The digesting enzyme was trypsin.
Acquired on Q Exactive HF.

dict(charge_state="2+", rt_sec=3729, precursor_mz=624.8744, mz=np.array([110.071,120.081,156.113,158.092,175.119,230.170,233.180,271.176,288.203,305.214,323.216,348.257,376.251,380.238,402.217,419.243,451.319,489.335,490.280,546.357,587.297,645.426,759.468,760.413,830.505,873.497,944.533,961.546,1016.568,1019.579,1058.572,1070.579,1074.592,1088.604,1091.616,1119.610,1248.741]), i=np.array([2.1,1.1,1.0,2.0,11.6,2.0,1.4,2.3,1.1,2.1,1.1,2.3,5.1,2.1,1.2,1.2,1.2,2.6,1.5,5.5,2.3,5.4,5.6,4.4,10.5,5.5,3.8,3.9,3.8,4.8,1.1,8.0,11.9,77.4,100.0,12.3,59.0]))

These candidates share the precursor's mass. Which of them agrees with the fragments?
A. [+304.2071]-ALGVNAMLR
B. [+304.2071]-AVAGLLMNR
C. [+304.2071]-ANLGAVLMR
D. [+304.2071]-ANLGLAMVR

Selected: A, [+304.2071]-ALGVNAMLR.

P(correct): 0.99
Interpreted peaks:
175.12  y1
288.20  y2
419.24  y3
490.28  y4
760.41  y7
873.50  y8
376.25  b1
489.34  b2
546.36  b3
645.43  b4
759.47  b5
830.51  b6
961.55  b7
158.09  y1-NH3
271.18  y2-NH3
402.22  y3-NH3
587.30  y5-NH3
348.26  a1
1248.74  precursor
305.21  tag ion